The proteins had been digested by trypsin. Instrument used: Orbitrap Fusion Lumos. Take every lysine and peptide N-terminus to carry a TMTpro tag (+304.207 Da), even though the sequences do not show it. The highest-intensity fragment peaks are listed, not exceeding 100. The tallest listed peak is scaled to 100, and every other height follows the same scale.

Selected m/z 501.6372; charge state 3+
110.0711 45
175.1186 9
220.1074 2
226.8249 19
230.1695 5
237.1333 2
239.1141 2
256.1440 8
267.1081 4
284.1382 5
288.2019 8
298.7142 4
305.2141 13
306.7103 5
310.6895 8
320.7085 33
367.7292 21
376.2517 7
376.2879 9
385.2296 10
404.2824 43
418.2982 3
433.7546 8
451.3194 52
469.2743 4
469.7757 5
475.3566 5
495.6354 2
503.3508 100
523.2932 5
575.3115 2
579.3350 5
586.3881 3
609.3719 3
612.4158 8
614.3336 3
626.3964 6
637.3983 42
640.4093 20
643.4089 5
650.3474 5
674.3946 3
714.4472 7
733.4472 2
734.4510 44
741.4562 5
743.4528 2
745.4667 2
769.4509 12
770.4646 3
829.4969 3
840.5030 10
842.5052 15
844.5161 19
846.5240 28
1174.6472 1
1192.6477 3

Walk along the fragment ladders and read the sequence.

At charge 3+, a precursor m/z of 501.6372 gives a neutral mass of 1501.890 Da.

We read the y series from the C-terminus, starting from water plus a proton (19.018):
y1 451.3194: +432.3016 = K(+304.21)
y2 637.3983: +186.0789 = W
y3 734.4510: +97.0527 = P
Subtract the last y ion from the whole peptide (MH+): 768.45 = a gap, not read here

b-ion ladder, read starting at the N-terminus, from a single proton (1.007):
b1 404.2824: +403.2751 = V with the terminal +304.21
b2 503.3508: +99.0684 = V
b3 640.4093: +137.0585 = H
b4 769.4509: +129.0416 = E
Final b -> MH+ less water: 715.44 = a gap, not read here

This spectrum was matched to VVHEPWK, which has a computed mass of 1501.890 Da.

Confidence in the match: 0.99
Ion assignments: {"b2": 503.3508, "y1": 451.3194, "immonium H": 110.0711, "y3": 734.4510, "b1": 404.2824, "y2": 637.3983, "b3^2": 320.7085, "y3^2": 367.7292, "b3": 640.4093, "whole tag": 305.2141, "b4": 769.4509, "b4^2": 385.2296, "a1": 376.2879, "a3": 612.4158, "int PW-28": 256.1440, "b5^2": 433.7546, "y2-17^2": 310.6895, "a4": 741.4562, "int PW": 284.1382, "a2": 475.3566, "int HE": 267.1081, "parent-18^3": 495.6354, "int HE-28": 239.1141, "int VH": 237.1333}